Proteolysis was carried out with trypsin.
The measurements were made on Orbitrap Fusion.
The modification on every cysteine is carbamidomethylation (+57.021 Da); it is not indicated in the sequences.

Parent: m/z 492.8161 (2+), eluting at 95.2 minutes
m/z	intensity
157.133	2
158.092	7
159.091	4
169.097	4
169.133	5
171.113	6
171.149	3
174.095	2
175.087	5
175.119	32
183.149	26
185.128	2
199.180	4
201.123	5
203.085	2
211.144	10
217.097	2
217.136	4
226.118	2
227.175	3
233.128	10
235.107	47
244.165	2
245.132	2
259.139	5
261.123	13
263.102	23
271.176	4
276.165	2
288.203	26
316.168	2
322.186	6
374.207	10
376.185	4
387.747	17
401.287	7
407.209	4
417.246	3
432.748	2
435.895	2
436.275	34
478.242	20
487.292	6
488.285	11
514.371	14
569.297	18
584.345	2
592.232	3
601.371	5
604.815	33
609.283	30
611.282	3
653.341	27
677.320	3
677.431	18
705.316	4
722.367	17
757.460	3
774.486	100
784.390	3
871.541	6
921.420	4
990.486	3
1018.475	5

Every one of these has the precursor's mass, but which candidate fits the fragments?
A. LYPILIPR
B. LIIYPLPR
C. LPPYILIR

C
Ion types: b and y; matched: 5 for A, 4 for B and 11 for C.

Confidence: secure
Marked peaks: 158.09 [y1-NH3+], 175.12 [y1+], 183.15 [a2+], 199.18 [IL-CO internal], 211.14 [b2+], 227.18 [IL internal], 233.13 [PY-CO internal], 261.12 [PY internal], 271.18 [y2-NH3+], 288.20 [y2+], 374.21 [PYI internal], 387.75 [y6++], 401.29 [y3+], 436.28 [y7++], 487.29 [PYIL internal], 514.37 [y4+], 584.35 [b5+], 677.43 [y5+], 757.46 [y6-NH3+], 774.49 [y6+], 871.54 [y7+]